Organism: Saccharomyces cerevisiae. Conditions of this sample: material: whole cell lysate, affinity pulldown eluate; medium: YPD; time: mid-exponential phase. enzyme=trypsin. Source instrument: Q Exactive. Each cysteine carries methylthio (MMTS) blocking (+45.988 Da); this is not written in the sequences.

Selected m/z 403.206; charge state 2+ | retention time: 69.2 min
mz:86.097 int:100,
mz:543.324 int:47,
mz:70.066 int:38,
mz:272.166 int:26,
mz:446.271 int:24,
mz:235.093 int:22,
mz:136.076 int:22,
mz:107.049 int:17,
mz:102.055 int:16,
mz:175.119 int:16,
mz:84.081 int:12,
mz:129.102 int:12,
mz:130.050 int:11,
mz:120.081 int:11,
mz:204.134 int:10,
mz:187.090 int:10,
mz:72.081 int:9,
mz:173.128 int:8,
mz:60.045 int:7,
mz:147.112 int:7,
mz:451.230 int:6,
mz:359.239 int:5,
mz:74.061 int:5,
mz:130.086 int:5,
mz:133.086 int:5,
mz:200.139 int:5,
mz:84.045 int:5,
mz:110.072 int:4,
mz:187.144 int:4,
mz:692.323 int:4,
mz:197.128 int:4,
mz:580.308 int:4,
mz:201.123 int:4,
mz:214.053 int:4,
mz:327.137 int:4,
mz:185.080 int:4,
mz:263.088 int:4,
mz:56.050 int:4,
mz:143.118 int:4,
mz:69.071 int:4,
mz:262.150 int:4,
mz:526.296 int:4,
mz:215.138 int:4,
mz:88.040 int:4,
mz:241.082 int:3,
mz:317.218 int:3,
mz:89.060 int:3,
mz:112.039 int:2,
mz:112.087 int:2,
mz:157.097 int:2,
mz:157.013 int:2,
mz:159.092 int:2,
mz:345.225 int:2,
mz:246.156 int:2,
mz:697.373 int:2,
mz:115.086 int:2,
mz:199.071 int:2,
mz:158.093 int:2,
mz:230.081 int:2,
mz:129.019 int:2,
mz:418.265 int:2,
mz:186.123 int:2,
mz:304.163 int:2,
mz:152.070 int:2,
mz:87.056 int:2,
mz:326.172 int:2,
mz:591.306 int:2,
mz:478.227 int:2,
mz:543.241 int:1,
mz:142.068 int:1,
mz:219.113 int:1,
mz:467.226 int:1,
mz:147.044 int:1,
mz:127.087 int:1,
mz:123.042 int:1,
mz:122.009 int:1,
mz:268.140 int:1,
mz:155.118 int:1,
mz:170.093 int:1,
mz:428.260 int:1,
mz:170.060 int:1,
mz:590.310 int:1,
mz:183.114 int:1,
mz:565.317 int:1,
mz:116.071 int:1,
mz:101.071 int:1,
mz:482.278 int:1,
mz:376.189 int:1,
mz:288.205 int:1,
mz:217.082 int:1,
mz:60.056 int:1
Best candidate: ICPSLAR - 99%
Modified residues: only the fixed ones
Formula: C33H60N10O9S2
Backbone bonds with an ion: 6 of 6
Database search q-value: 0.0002
Protein: Phosphate system positive regulatory protein PHO81 (PHO81, P17442)
Protein positions: 1130-1136
Neutral mass: 804.397 Da
Interpreted peaks: 60.045 -> S immonium; 70.066 -> P immonium; 86.097 -> L/I immonium; 112.087 -> R-17 immonium; 158.093 -> y1-17; 173.128 -> internal SL-28; 175.119 -> y1; 183.114 -> internal SL-18; 201.123 -> internal SL; 235.093 -> a2; 246.156 -> y2; 263.088 -> b2; 272.166 -> y5^2; 359.239 -> y3; 428.260 -> y4-18; 446.271 -> y4; 526.296 -> y5-17; 543.324 -> y5; 692.323 -> y6